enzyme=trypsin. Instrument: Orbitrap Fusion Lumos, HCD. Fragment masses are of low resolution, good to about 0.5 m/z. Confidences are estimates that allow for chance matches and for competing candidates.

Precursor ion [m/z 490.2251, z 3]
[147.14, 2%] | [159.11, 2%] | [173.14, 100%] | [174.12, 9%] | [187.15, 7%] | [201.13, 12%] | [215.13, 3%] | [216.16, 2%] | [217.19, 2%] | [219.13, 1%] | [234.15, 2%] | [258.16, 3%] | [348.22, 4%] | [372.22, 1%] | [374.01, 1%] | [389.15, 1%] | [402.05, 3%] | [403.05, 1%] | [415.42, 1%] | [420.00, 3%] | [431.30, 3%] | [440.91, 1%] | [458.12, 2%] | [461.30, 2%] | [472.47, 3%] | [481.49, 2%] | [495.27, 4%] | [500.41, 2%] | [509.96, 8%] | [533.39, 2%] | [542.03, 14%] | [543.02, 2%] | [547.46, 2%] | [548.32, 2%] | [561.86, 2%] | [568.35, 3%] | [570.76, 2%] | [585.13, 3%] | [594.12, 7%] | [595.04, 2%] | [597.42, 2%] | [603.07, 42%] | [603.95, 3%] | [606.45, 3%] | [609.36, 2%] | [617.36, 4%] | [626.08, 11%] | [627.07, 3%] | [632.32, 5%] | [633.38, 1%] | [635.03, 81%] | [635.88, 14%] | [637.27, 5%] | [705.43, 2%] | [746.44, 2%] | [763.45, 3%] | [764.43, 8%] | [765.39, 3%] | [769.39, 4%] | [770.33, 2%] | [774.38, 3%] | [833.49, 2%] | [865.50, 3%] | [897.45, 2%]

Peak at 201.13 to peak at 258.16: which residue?
Difference 57.03, in line with glycine (G) (residue mass 57.02).

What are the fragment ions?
{"y(1) +K": 147.14, "y(4) +GGS": 348.22, "y(5) +M(ox)": 495.27, "y(6) +H": 632.32, "y(7) +H": 769.39, "y(8) +Q": 897.45, "y(10)++ +GQ": 542.03, "y(11)++ +E": 606.45, "y(12)++ +G": 635.03, "b(2) +SI": 201.13, "b(3) +G": 258.16, "y(12)-H2O++": 626.08, "a(2)": 173.14, "y(6) isotope": 633.38, "y(7) isotope": 770.33}

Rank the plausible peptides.
SIGEGQQHHM(ox)GGSK - confident, 99%